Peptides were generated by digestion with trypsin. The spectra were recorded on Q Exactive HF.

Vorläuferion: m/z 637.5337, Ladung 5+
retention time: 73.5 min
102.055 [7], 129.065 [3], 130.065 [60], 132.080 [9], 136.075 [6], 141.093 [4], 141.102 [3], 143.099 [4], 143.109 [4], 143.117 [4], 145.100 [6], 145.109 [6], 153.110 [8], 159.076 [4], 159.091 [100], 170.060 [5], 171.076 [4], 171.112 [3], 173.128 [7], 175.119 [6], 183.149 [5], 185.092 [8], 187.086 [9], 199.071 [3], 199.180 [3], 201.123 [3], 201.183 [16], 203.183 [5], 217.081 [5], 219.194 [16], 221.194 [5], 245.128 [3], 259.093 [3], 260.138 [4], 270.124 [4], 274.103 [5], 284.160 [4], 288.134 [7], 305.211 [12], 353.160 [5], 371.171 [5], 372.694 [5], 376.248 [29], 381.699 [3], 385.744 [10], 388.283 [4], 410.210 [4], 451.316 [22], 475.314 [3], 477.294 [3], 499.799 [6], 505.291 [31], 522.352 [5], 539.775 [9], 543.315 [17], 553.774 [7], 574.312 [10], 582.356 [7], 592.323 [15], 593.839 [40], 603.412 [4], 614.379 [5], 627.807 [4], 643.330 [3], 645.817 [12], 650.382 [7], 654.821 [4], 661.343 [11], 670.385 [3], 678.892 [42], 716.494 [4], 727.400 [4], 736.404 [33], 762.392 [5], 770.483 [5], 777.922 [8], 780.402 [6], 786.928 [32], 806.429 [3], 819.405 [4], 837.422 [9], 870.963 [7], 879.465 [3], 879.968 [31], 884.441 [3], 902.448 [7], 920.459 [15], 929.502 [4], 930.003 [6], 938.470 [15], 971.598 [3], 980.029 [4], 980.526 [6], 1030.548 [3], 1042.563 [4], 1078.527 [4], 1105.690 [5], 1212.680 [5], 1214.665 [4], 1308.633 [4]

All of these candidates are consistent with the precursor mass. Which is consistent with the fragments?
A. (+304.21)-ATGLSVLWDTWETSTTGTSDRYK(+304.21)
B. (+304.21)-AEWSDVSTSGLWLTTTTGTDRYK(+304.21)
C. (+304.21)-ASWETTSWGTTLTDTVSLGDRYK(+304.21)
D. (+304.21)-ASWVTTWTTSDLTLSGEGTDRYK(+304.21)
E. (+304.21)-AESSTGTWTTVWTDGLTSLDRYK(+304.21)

Option E. Number of matched b and y ions: 6 for A, 6 for B, 6 for C, 6 for D and 21 for E.

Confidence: secure
Labelled peaks: Imm-W = 159.091; y(9)++ = 678.892; y(7)++ = 593.839; y(10)++ = 736.404; y(11)++ = 786.928; y(12)++ = 879.968; b(2) = 505.291; b(1) = 376.248; y(1) = 451.316; y(6)++ = 543.315; b(7) = 938.470; b(3) = 592.323; b(7)-H2O = 920.459; cleaved tag = 305.211; b(4)-H2O = 661.343; y(3)++ = 385.744; b(3)-H2O = 574.312; b(6) = 837.422; y(11)-H2O++ = 777.922; int TV-CO = 173.128; y(12)-H2O++ = 870.963; int TW = 288.134; y(8)++ = 650.382; Imm-E = 102.055; Imm-Y = 136.075; y(5)++ = 499.799; b(5) = 780.402; y(14)++ M+1 = 980.526; y(13)++ M+1 = 930.003; int ES = 217.081; y(2) = 614.379; y(3) = 770.483; b(5)-H2O = 762.392; int TDG = 274.103; y(13)++ = 929.502; int TG = 159.076; y(10)-H2O++ = 727.400; y(14)++ = 980.029; int TW-CO = 260.138; b(10)-H2O = 1308.633; b(6)-H2O = 819.405; int GL-CO = 143.117; int TW-H2O = 270.124; int GL = 171.112; int ES-H2O = 199.071; int TV = 201.123; a(2) = 477.294; y(15)++ = 1030.548